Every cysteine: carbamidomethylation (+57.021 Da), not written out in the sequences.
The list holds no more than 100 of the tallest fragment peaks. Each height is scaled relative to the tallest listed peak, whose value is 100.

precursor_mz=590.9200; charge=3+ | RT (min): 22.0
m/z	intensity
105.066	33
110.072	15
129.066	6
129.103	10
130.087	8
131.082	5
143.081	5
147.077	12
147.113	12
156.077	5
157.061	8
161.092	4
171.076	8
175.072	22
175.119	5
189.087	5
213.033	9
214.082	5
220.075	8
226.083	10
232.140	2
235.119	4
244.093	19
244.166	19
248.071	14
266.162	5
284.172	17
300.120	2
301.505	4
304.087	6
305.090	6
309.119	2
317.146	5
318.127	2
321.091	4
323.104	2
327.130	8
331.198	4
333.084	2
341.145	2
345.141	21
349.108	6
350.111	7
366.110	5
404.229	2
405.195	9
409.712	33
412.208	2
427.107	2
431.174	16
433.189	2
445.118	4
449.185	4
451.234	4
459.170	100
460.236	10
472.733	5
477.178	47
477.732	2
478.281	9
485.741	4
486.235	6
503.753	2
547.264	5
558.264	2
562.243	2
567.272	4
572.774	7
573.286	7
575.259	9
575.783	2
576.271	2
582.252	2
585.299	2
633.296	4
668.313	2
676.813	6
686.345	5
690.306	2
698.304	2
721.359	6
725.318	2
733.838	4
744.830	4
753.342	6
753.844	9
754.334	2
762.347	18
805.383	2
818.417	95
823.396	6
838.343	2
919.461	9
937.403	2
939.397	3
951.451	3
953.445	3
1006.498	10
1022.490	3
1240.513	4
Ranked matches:
1. SCGNSDQAQHTVSDHK (99%)
Modified residues: only the fixed ones
Elemental formula: C68H107N25O29S
Share of listed intensity explained: 20%
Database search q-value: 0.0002
Protein: NEDD4 binding protein 2 (N4BP2, A0A8V0YUT0)
Residues the ladder does not order: S1-C2, S13-D14
Fragment matches: 110.072 -> imm(H), 129.103 -> y1-H2O, 130.087 -> y1-NH3, 147.113 -> y1, 220.075 -> a2, 248.071 -> b2, 266.162 -> y2-H2O, 284.172 -> y2, 305.090 -> b3, 412.208 -> y7 2+, 486.235 -> y4, 567.272 -> y10-NH3 2+, 575.783 -> y10 2+, 585.299 -> y5, 633.296 -> y11 2+, 676.813 -> y12 2+, 686.345 -> y6, 725.318 -> y13-NH3 2+, 733.838 -> y13 2+, 753.342 -> y14-H2O 2+, 753.844 -> y14-NH3 2+, 762.347 -> y14 2+, 805.383 -> y7-H2O, 823.396 -> y7, 951.451 -> y8, 1022.490 -> y9

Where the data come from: The sample: organism: Gallus gallus; fraction: high-pH fraction 7. Proteolysis was carried out with trypsin. Precursors were fragmented using HCD; instrument: Q Exactive.